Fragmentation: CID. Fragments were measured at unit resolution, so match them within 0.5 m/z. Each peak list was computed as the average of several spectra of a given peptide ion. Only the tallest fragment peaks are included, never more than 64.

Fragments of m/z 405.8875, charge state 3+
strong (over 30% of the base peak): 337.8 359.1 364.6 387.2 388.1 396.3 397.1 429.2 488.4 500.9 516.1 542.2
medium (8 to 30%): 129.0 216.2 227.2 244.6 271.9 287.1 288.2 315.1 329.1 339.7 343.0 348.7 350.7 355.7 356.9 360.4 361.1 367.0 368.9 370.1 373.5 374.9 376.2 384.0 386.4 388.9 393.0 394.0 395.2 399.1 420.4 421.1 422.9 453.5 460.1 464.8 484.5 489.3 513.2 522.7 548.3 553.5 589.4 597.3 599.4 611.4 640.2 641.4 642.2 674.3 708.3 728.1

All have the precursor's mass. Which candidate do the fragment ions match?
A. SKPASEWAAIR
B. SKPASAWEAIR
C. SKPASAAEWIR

It's B: SKPASAWEAIR. For the b and y ions, the match counts are 9 for A, 16 for B and 10 for C.

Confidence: near certain
Peak identities: 216.2 b2, 271.9 b6^2, 288.2 y2, 337.8 y5^2, 359.1 y3, 364.6 b7^2, 429.2 b8^2, 464.8 b9^2, 488.4 y4, 489.3 y4 iso1, 500.9 y9^2, 542.2 b6, 674.3 y5